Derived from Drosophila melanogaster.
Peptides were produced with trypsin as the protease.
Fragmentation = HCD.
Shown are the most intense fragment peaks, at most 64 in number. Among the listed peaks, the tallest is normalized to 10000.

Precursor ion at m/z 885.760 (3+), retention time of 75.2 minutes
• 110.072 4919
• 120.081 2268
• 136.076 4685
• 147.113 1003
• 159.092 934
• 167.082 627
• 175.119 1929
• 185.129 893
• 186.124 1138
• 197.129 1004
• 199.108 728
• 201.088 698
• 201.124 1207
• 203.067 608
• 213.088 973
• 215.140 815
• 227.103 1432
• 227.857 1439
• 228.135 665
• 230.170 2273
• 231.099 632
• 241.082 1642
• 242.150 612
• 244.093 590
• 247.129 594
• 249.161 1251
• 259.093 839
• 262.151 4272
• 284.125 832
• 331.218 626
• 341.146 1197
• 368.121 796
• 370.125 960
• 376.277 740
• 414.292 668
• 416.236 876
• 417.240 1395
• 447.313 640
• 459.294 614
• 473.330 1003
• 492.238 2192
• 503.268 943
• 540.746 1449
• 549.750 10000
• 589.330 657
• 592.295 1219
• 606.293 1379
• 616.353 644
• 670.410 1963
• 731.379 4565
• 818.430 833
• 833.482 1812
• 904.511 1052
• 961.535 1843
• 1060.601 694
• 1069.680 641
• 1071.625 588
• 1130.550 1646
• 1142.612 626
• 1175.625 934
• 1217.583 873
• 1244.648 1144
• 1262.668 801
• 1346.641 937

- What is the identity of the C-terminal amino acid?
  Arginine, written R.

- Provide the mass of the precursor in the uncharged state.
  Computed: 2654.258 Da. Method: (m/z − 1.00728) × 3.

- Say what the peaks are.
  immonium H (110.072) | immonium W (159.092) | y1 (175.119) | internal-PE-CO (199.108) | internal-SL (201.124) | internal-DS (203.067) | internal-PE (227.103) | internal-VQ (228.135) | tag ion (230.170) | y2 (262.151) | internal-DHD (368.121) | b2 (416.236) | b7++ (492.238) | b3 (503.268) | b8-H2O++ (540.746) | b8++ (549.750) | y5 (589.330) | b9++ (606.293) | b4 (616.353) | b5 (731.379) | y9 (1130.550) | y10 (1217.583)

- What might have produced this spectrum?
  #1 [TMT6plex]-GESLDHDDLVQSPEWEIVDSR | confident, 99%

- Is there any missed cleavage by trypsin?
  No missed cleavages.

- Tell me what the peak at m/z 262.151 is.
  m/z 262.151: y2, the last 2 residues (SR), charge 1+.

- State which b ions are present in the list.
  b2, b3, b4, b5, b7, b8 and b9.

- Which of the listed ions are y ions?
  y1, y2, y5, y9 and y10.